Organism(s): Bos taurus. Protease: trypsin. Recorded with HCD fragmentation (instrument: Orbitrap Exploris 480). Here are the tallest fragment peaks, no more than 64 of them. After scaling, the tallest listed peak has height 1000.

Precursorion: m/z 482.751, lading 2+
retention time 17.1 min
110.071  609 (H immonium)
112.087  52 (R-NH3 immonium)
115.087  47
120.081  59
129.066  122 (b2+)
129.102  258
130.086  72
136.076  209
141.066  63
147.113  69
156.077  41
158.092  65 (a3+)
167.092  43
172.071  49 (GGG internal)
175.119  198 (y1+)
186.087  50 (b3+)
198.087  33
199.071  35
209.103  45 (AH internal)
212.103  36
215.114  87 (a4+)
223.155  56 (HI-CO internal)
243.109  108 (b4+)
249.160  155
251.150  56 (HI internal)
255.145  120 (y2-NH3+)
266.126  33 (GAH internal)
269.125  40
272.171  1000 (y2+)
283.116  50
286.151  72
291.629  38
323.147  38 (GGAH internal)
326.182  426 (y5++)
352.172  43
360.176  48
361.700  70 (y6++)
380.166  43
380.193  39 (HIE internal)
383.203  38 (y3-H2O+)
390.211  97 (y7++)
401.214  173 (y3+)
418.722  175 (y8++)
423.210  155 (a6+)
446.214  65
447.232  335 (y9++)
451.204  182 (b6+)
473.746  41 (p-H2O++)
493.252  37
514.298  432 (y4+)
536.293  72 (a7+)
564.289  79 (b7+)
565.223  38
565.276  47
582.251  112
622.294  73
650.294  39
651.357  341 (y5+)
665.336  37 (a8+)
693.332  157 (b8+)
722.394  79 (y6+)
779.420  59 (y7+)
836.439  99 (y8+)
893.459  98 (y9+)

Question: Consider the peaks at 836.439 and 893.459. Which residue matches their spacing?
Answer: A residue mass of 57.021, that of glycine (G), matches the observed gap of 57.020.

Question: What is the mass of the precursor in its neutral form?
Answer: 963.487 Da, found by subtracting 1.00728 from the m/z and multiplying the difference by 2.

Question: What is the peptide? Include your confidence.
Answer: {"AGGGAHIEPR": "99%"}

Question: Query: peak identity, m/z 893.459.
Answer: Peak at m/z 893.459, assigned y9+: the last 9 residues (GGGAHIEPR), charge 1+.

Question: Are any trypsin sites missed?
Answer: No site was missed.